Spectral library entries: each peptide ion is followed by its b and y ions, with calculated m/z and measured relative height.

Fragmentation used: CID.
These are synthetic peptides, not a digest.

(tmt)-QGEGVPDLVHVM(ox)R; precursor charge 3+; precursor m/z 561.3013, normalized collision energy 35
175.119 , 10 y1
279.644 , 110 y4++
322.154 , 40 y2
329.179 , 40 y5++
358.229 , 30 b1
385.721 , 180 y6++
415.250 , 20 b2
421.223 , 120 y3
443.234 , 20 y7++
491.761 , 840 y8++
544.293 , 60 b3
569.805 , 10 y10++
601.314 , 340 b4
631.341 , 80 b10++
657.350 , 160 y5
662.838 , 10 y12++
680.875 , 40 b11++
700.383 , 1000 b5
754.392 , 30 b12++
770.434 , 50 y6
885.461 , 40 y7
912.462 , 190 b7
982.514 , 180 y8
1025.547 , 70 b8
1124.615 , 60 b9

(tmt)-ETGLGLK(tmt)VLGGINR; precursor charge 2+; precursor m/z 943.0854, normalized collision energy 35
359.213 , 160 b1
364.724 , 20 y7++
402.246 , 30 y3
459.267 , 120 y4
460.260 , 120 b2
516.289 , 360 y5
517.282 , 260 b3
543.353 , 50 y8++
579.368 , 140 b7++
628.903 , 230 b8++
629.373 , 340 y6
630.366 , 190 b4
684.948 , 180 y11++
685.445 , 290 b9++
687.387 , 380 b5
713.955 , 220 b10++
728.441 , 310 y7
742.466 , 270 b11++
763.983 , 1000 y13++
799.008 , 340 b12++
800.472 , 120 b6
856.030 , 380 b13++
1085.699 , 240 y8
1157.729 , 300 b7
1198.783 , 110 y9
1255.805 , 510 y10
1256.798 , 640 b8
1368.889 , 110 y11
1369.882 , 430 b9
1425.910 , 290 y12
1426.903 , 320 b10
1483.925 , 60 b11
1526.958 , 320 y13
1597.009 , 70 b12
1711.052 , 240 b13

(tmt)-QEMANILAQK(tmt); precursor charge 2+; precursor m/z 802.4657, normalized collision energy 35
358.229 , 330 b1
376.276 , 540 y1
487.271 , 840 b2
504.334 , 450 y2
559.334 , 20 y8++
575.371 , 790 y3
618.312 , 540 b3
623.855 , 10 y9++
688.456 , 900 y4
689.349 , 660 b4
803.392 , 100 b5
915.582 , 490 y6
916.476 , 1000 b6
986.620 , 470 y7
1029.560 , 720 b7
1100.597 , 450 b8
1117.660 , 590 y8
1228.656 , 340 b9
1246.703 , 500 y9

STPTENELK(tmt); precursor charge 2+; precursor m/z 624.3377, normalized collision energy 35
376.276 , 140 y1
489.360 , 80 y2
516.230 , 20 b5
530.298 , 1000 y7++
580.822 , 30 y8++
618.402 , 40 y3
732.445 , 60 y4
759.316 , 30 b7
861.488 , 10 y5
872.400 , 30 b8
1059.588 , 30 y7

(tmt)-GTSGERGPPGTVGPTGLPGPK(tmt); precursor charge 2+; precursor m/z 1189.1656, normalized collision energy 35
376.276 , 40 y1
473.328 , 190 y2
475.271 , 10 b3
530.350 , 60 y3
532.293 , 10 b4
626.877 , 60 y11++
627.403 , 1000 y4
661.335 , 60 b5
691.865 , 10 b13++
740.487 , 50 y5
790.915 , 20 b15++
797.508 , 80 y6
817.437 , 120 b6
819.426 , 60 b16++
859.002 , 160 y16++
874.458 , 90 b7
875.968 , 120 b17++
898.556 , 20 y7
924.494 , 20 b18++
952.034 , 50 y18++
953.005 , 50 b19++
971.511 , 20 b8
995.609 , 100 y8
1001.531 , 40 b20++
1046.073 , 40 y20++
1052.630 , 270 y9
1125.585 , 100 b10
1151.699 , 60 y10
1226.633 , 50 b11
1252.746 , 30 y11
1309.768 , 40 y12
1325.701 , 190 b12
1382.723 , 100 b13
1406.820 , 30 y13
1503.873 , 130 y14
1560.895 , 130 y15
1580.823 , 70 b15
1637.844 , 90 b16
1716.996 , 60 y16
1750.929 , 960 b17
1847.981 , 20 b18
1903.060 , 10 y18
1905.003 , 90 b19

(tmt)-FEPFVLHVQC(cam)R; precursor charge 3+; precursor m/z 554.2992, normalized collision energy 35
175.119 , 40 y1
335.150 , 70 y2
350.171 , 800 y5++
377.239 , 30 b1
406.713 , 370 y6++
456.248 , 150 y7++
463.208 , 700 y3
506.281 , 340 b2
529.782 , 120 y8++
562.277 , 890 y4
578.308 , 180 y9++
599.845 , 190 b8++
603.334 , 120 b3
642.830 , 10 y10++
663.874 , 120 b9++
699.336 , 1000 y5
743.889 , 100 b10++
750.402 , 610 b4
812.420 , 380 y6
849.471 , 730 b5
911.488 , 50 y7
962.555 , 710 b6

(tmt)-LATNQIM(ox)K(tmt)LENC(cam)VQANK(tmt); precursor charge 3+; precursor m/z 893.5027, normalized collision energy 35
376.276 , 300 y1
561.356 , 100 y3
687.913 , 200 b8++
689.414 , 200 y4
744.455 , 100 b9++
757.441 , 100 b5
788.483 , 200 y5
808.976 , 200 b10++
831.474 , 200 y10++
865.997 , 1000 b11++
870.525 , 300 b6
948.513 , 100 y6
995.547 , 100 b13++
1062.556 , 200 y7
1168.627 , 200 y16++

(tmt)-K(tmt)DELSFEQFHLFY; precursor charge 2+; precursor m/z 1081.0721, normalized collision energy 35
579.293 , 40 y4
587.428 , 30 b1
589.845 , 10 b6++
654.366 , 40 b7++
665.827 , 10 y10++
702.455 , 150 b2
718.395 , 220 b8++
726.361 , 30 y5
787.862 , 30 y12++
791.930 , 250 b9++
831.498 , 40 b3
854.420 , 40 y6
860.459 , 1000 b10++
917.001 , 840 b11++
944.582 , 40 b4
983.462 , 20 y7
990.535 , 780 b12++
1031.614 , 60 b5
1130.531 , 20 y8
1178.682 , 30 b6
1217.563 , 20 y9
1307.725 , 80 b7
1330.647 , 10 y10
1435.783 , 90 b8
1459.689 , 40 y11
1574.716 , 10 y12
1582.852 , 140 b9

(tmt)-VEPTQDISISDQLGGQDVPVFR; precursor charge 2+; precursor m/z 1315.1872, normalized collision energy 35
421.256 , 20 y3
458.281 , 360 b2
518.309 , 260 y4
555.334 , 30 b3
617.377 , 860 y5
656.382 , 60 b4
665.841 , 20 y12++
732.404 , 60 y6
765.899 , 10 y14++
784.440 , 90 b5
860.462 , 20 y7
899.467 , 940 b6
917.484 , 60 y8
974.505 , 190 y9
987.500 , 140 y18++
1012.551 , 220 b7
1086.550 , 30 y20++
1087.589 , 130 y10
1099.583 , 150 b8
1212.667 , 160 b9
1215.648 , 1000 y11
1299.699 , 30 b10
1330.675 , 80 y12
1414.726 , 750 b11
1417.707 , 360 y13
1530.791 , 60 y14
1542.785 , 70 b12
1617.823 , 220 y15
1655.869 , 100 b13
1712.890 , 80 b14
1730.907 , 510 y16
1769.912 , 30 b15
1845.934 , 90 y17
1897.970 , 50 b16
1973.993 , 10 y18

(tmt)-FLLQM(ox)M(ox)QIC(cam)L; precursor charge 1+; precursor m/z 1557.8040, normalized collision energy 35
490.323 , 36 b2
603.407 , 155 b3
731.465 , 345 b4
827.346 , 24 y6
878.501 , 179 b5
955.405 , 36 y7
1025.536 , 202 b6
1068.489 , 36 y8
1153.595 , 381 b7
1181.573 , 83 y9
1266.679 , 1000 b8
1426.709 , 524 b9

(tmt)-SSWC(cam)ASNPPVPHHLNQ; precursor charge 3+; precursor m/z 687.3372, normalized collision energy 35
261.119 , 30 y2
317.202 , 10 b1
373.191 , 70 y6++
374.203 , 20 y3
404.234 , 20 b2
471.251 , 20 y8++
511.262 , 230 y4
519.778 , 1000 y9++
576.799 , 80 y10++
590.314 , 70 b3
620.315 , 90 y11++
648.321 , 70 y5
655.834 , 230 y12++
735.849 , 10 y13++
745.374 , 270 y6
750.344 , 110 b4
775.375 , 30 b12++
821.381 , 130 b5
844.442 , 80 y7
900.446 , 130 b14++
908.413 , 140 b6
941.495 , 280 y8
957.468 , 170 b15++
1022.456 , 560 b7
1038.548 , 350 y9
1152.591 , 20 y10
1216.562 , 20 b9
1239.623 , 10 y11
1315.630 , 30 b10

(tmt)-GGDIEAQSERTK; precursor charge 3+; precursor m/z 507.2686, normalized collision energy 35
202.634 , 20 y3++
248.160 , 70 y2
267.156 , 10 y4++
287.192 , 20 b1
310.672 , 90 y5++
344.213 , 70 b2
374.701 , 80 y6++
404.262 , 120 y3
410.220 , 630 y7++
459.240 , 690 b3
474.741 , 270 y8++
531.283 , 510 y9++
533.304 , 170 y4
572.324 , 650 b4
588.796 , 50 y10++
617.307 , 30 y11++
620.336 , 690 y5
636.823 , 140 b10++
687.347 , 210 b11++
701.367 , 1000 b5
748.395 , 320 y6
772.404 , 220 b6
819.432 , 230 y7
900.462 , 40 b7
948.474 , 20 y8